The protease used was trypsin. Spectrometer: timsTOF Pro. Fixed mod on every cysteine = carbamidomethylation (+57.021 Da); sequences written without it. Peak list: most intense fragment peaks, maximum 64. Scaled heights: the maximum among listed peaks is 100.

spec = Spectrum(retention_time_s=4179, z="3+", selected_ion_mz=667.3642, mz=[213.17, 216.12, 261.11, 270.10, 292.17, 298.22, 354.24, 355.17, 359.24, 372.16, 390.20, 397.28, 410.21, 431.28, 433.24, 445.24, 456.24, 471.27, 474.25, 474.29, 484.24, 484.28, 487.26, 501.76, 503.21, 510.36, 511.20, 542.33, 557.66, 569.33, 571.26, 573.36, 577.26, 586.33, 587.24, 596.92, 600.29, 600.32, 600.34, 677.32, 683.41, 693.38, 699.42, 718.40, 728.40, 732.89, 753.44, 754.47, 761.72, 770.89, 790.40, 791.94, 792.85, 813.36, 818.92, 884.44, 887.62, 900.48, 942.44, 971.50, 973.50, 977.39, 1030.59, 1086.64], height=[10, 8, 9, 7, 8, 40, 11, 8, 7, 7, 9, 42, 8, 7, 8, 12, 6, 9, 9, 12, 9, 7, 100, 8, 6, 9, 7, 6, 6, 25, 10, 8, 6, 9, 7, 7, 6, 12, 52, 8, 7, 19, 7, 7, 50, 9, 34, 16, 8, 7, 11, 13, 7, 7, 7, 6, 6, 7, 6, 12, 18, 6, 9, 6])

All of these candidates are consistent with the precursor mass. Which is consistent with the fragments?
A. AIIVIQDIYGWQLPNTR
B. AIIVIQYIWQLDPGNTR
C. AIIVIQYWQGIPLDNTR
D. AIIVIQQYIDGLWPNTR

AIIVIQDIYGWQLPNTR, candidate A.

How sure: probable
Assigned peaks: y5-NH3(2+) = 292.17 | b3 = 298.22 | y3 = 390.20 | b4 = 397.28 | VIQD internal = 456.24 | y4 = 487.26 | b5 = 510.36 | y5 = 600.34 | y6 = 728.40 | b7 = 753.44 | y8 = 971.50 | b10 = 1086.64